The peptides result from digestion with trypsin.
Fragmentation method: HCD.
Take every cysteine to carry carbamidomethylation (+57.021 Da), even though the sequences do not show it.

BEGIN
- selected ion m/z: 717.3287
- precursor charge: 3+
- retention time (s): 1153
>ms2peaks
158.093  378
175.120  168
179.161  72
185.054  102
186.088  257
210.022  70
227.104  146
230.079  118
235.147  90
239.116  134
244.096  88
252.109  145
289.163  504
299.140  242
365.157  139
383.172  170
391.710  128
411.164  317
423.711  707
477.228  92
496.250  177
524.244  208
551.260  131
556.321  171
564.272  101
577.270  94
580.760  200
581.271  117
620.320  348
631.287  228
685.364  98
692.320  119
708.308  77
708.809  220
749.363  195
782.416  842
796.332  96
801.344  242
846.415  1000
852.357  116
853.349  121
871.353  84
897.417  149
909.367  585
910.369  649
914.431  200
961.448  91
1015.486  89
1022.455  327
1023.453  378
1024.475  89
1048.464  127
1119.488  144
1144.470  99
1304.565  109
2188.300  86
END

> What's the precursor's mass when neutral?
Take the m/z, subtract 1.00728, multiply what remains by 3, and you get 2148.964 Da.

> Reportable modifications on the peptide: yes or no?
Yes. To report: oxidation on M18.

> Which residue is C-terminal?
The residue is arginine (R).

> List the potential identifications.
NADNKEELTSSDPEGQIM[Oxidation]R [almost certain]

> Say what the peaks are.
a2 158.09, y1 175.12, b2 186.09, y7-CH4SO++ 391.71, y7++ 423.71, y5-CH4SO 556.32, y5 620.32, y6-CH4SO 685.36, y6 749.36, y7-CH4SO 782.42, b7 801.34, y7 846.42, b8 914.43, y8 961.45, b9 1015.49, y9 1048.46, b12 1304.57